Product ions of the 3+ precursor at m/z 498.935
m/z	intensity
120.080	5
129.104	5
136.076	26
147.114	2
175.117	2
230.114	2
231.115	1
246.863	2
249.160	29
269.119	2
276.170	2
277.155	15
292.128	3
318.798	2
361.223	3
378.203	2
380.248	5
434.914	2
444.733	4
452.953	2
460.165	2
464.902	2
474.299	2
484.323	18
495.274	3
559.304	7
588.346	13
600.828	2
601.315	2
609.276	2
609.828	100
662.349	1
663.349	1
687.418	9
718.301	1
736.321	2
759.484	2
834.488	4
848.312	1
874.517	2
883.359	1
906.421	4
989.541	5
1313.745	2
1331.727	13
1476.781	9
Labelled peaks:
- 175.117: y1
- 484.323: y4
- 759.484: y6
- 380.248: y6++
- 874.517: y7
- 989.541: y8
- 495.274: y8++
- 559.304: y9++
- 609.828: y10++
- 1331.727: y11
- 277.155: b2
- 378.203: b3
- 736.321: b6
- 600.828: y10-H2O++
- 601.315: y10-NH3++
- 718.301: b6-H2O
- 249.160: a2
- 230.114: internal TQ
- 276.170: internal FK
- 460.165: internal TQDD
- 120.080: imm(F)
- 136.076: imm(Y)
Candidates: {"YLTQDDFKPVLR": "secure"}
Mods: none
Monoisotopic mass: 1493.7878 Da
Cleavages seen: 8 of 11
Residues the ladder does not order: F7-K8, P9-L11

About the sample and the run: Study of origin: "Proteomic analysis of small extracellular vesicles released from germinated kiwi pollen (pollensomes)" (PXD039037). Origin (species): Actinidia chinensis. Recorded for this sample: material: extracellular vesicles from pollen; treatment: germinated pollen; medium: germination medium (10% sucrose, boric acid, calcium nitrate). The protease here was trypsin. The data come from TripleTOF 6600.